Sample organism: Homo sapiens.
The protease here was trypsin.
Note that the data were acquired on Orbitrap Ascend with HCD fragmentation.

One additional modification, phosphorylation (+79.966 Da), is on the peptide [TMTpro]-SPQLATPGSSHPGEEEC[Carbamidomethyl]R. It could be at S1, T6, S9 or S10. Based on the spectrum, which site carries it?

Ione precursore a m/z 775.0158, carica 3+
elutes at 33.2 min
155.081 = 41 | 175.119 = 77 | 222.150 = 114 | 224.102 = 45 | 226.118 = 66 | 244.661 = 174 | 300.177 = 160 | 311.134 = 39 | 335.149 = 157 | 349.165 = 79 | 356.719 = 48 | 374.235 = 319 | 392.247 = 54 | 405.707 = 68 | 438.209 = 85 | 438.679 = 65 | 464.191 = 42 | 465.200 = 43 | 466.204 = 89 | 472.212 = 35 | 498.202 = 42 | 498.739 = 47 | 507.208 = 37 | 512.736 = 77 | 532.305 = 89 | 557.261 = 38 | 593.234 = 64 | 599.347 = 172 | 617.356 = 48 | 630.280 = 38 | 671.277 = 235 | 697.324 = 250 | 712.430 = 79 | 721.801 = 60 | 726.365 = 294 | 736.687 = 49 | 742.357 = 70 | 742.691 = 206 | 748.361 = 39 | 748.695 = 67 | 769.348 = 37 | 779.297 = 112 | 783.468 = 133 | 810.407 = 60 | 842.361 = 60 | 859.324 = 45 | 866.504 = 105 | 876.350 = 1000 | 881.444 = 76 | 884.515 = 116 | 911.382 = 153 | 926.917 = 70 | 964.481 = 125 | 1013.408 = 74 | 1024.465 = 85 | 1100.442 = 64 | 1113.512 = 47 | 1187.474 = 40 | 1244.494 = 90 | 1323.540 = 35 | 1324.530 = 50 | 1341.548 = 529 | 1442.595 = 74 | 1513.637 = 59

The residue carrying it is S1: [TMTpro]-S[Phospho]PQLATPGSSHPGEEEC[Carbamidomethyl]R. Take b3+ at 697.324, b4+ at 810.407 and y13+ at 1442.595: this evidence fits S1 and not T6. The observation of y12++ at 671.277, b3+ at 697.324 and y12+ at 1341.548 is consistent with S1 and inconsistent with S9. The observation of y12++ at 671.277, b3+ at 697.324 and y12+ at 1341.548 is consistent with S1 and inconsistent with S10.

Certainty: 99%
Fragment matches:
* 876.350 = y7+
* 1341.548 = y12+
* 697.324 = b3+
* 671.277 = y12++
* 599.347 = b3-H3PO4+
* 335.149 = y2+
* 783.468 = b5-H3PO4+
* 964.481 = b6-H2O+
* 884.515 = b6-H3PO4+
* 779.297 = y6+
* 1244.494 = y11+
* 466.204 = internal PGSSH
* 712.430 = b4-H3PO4+
* 175.119 = y1+
* 881.444 = b5+
* 1013.408 = y8+
* 1442.595 = y13+
* 742.357 = prec-H3PO4+++
* 226.118 = internal PQ
* 438.679 = y7++
* 593.234 = y4+
* 1100.442 = y9+
* 810.407 = b4+
* 721.801 = y13++
* 1513.637 = y14+
* 1324.530 = y12-NH3+
* 859.324 = y7-NH3+
* 498.202 = y8-H2O++
* 464.191 = y3+
* 155.081 = internal PG
* 1187.474 = y10+
* 769.348 = prec-NH3+++
* 507.208 = y8++
* 472.212 = b1+
* 1323.540 = y12-H2O+